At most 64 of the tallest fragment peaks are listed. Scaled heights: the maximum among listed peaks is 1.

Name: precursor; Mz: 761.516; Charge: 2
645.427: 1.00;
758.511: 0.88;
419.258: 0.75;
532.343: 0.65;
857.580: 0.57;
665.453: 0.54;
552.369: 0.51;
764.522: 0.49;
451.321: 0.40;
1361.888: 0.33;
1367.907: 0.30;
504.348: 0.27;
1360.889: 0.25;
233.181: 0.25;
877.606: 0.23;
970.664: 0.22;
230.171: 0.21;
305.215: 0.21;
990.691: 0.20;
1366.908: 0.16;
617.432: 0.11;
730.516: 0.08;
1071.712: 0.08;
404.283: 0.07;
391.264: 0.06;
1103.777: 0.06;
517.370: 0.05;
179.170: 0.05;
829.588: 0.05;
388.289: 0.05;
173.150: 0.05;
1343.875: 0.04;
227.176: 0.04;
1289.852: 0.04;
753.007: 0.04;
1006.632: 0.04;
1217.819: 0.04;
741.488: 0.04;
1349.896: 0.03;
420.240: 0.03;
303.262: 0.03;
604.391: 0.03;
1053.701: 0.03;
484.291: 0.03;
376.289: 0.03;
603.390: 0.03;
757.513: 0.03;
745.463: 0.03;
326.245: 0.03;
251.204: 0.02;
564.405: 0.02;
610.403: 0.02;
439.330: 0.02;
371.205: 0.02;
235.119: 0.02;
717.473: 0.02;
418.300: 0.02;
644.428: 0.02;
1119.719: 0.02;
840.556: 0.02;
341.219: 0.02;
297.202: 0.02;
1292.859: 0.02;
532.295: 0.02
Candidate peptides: {"(tmtpro)-NILIVLTK(tmtpro)": 0.99}
Monoisotopic mass: 1521.0151 Da
Protein: THO complex subunit 2 (THOC2, Q8NI27)
Residues: 1122-1129
Protein's organism: Homo sapiens
Observed mass: 1521.017 Da
Stretches of unproven order: none
Assignments: 451.321 is y1 +K(tmtpro) | 552.369 is y2 +T | 665.453 is y3 +L | 764.522 is y4 +V | 877.606 is y5 +I | 990.691 is y6 +L | 1103.777 is y7 +I | 419.258 is b1 +(tmtpro)-N | 532.343 is b2 +I | 645.427 is b3 +L | 758.511 is b4 +I | 857.580 is b5 +V | 970.664 is b6 +L | 1071.712 is b7 +T | 741.488 is b4-NH3 | 840.556 is b5-NH3 | 1053.701 is b7-H2O | 391.264 is a1 | 504.348 is a2 | 617.432 is a3 | 730.516 is a4 | 829.588 is a5 | 753.007 is precursor-NH3²⁺ | 227.176 is IL internal | 326.245 is LIV internal | 439.330 is ILIV internal | 305.215 is intact tag

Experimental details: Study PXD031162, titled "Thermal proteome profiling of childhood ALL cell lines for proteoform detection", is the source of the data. Species: Homo sapiens. Sample details: material: cells; health: childhood B cell precursor acute lymphoblastic leukemia; extract: soluble protein after heat treatment; fraction: 56. Proteins were proteolysed with trypsin. How were the spectra acquired? On Q Exactive HF, using HCD.